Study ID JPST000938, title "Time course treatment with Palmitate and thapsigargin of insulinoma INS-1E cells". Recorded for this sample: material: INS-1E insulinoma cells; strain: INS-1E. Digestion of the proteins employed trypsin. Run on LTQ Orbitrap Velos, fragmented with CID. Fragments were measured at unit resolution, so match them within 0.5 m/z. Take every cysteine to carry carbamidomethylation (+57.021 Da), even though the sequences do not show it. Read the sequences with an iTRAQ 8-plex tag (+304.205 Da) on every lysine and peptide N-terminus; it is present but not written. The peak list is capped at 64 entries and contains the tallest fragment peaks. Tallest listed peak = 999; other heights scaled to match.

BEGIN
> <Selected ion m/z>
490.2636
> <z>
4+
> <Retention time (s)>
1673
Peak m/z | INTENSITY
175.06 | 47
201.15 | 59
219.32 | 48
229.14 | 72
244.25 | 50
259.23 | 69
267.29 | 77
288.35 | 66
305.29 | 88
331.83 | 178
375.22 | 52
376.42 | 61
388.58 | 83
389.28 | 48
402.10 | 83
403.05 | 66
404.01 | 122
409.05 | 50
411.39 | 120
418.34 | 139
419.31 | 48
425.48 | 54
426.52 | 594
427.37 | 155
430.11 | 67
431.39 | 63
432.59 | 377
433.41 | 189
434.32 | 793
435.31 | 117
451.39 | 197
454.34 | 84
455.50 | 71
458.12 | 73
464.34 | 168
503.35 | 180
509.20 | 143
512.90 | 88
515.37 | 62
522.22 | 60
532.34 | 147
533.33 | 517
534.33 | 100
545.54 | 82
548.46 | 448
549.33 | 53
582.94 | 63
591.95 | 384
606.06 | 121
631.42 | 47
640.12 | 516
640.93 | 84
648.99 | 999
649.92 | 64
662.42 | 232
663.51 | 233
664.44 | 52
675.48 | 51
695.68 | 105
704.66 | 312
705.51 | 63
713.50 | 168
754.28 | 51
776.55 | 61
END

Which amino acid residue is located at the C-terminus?
R, that is, arginine.

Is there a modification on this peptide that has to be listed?
No modification to report.

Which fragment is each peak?
175.06  y1+
305.29  y2-NH3+
426.52  y4++
432.59  b5++
434.32  b1+
435.31  b1+ 13C
509.20  y10+++
515.37  b2-H2O+
533.33  b2+
534.33  b2+ 13C
545.54  b7-H2O++
548.46  y6++
591.95  y7++
648.99  y8++
662.42  b3+
713.50  y9++
776.55  b4+

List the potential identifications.
- EVENSEDPKFR, very high

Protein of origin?
Vinculin (Vcl, P85972, Rattus norvegicus), residues 770 to 780.

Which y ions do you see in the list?
y1, y4, y6, y7, y8, y9 and y10.

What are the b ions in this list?
b1, b2, b3, b4 and b5.

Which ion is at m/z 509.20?
The peak at m/z 509.20 is assigned to y10+++, which represents the last 10 residues (VENSEDPKFR), charge 3+.